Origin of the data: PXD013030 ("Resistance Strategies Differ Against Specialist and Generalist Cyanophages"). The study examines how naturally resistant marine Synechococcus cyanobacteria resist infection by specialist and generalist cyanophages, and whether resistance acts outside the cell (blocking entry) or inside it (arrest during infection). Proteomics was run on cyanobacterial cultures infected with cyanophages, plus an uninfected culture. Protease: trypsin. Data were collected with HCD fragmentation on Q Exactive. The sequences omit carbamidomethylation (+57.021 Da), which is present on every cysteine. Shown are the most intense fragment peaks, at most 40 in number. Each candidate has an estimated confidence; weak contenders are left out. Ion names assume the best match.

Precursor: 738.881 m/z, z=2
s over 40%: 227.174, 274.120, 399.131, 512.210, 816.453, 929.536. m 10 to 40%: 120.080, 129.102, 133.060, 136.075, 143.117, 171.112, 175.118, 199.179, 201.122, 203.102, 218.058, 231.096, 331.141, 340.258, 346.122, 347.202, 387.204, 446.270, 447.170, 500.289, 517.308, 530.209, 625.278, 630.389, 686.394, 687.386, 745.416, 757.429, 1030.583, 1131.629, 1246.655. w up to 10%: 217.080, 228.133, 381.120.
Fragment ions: 175.118 = y(1) +R; 347.202 = y(3) +AT; 446.270 = y(4) +V; 517.308 = y(5) +A; 630.389 = y(6) +L; 745.416 = y(7) +D; 816.453 = y(8) +A; 929.536 = y(9) +I; 1030.583 = y(10) +T; 1131.629 = y(11) +T; 1246.655 = y(12) +D; 231.096 = b(2) +TE; 346.122 = b(3) +D; 447.170 = b(4) +T; 530.209 = b(5)-H2O; 203.102 = a(2); 143.117 = int(AV-CO); 171.112 = int(AV); 217.080 = int(DT)
Proposed sequence: TEDTTIADLAVATR - 0.99
PTMs: none | Calculated monoisotopic mass: 1475.7468 Da | Share of listed intensity explained: 53% | Bond coverage: 11 of 13 | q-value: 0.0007 | Precursor neutral mass: 1475.747 Da | Residues whose order the peaks leave open: T1-E2, A12-T13